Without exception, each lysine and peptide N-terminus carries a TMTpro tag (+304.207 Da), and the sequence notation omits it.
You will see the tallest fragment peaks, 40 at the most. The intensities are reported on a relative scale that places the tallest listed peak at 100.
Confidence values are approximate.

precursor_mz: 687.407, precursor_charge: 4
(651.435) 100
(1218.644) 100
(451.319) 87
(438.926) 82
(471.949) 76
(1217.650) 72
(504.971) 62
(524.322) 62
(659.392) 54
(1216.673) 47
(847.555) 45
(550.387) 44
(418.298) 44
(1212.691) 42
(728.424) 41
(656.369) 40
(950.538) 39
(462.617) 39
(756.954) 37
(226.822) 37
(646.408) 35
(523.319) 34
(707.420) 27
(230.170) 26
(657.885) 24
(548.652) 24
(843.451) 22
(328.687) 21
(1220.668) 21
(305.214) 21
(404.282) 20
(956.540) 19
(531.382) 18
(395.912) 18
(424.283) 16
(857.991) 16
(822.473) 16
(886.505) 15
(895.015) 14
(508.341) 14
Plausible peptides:
#1 VHDPKEVVMAGQPVTVK	99%
Calculated mass: 2745.6033 Da; Explained intensity: 53%; Backbone bonds with an ion: 13 of 16; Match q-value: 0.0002; Organism: Bdellovibrio bacteriovorus; Precursor neutral mass: 2745.599 Da; Residues the ladder does not order: H2-D3, P4-K5, P13-V14
Ion assignments:
| m/z | ion |
|---|---|
| 305.214 | intact tag |
| 328.687 | b3(2+) |
| 395.912 | b5(3+) |
| 404.282 | b1 |
| 424.283 | y5(2+) |
| 438.926 | b6(3+) |
| 451.319 | y1 |
| 471.949 | b7(3+) |
| 504.971 | b8(3+) |
| 548.652 | b9(3+) |
| 550.387 | y2 |
| 651.435 | y3 |
| 656.369 | b3 |
| 657.885 | b6(2+) |
| 707.420 | b7(2+) |
| 756.954 | b8(2+) |
| 822.473 | b9(2+) |
| 847.555 | y5 |
| 857.991 | b10(2+) |
| 886.505 | b11(2+) |
| 950.538 | b12(2+) |

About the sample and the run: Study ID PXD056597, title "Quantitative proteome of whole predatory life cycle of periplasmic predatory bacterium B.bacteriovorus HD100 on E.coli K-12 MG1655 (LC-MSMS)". Species: Bdellovibrio bacteriovorus HD100. enzyme=trypsin. Instrument | Orbitrap Fusion Lumos.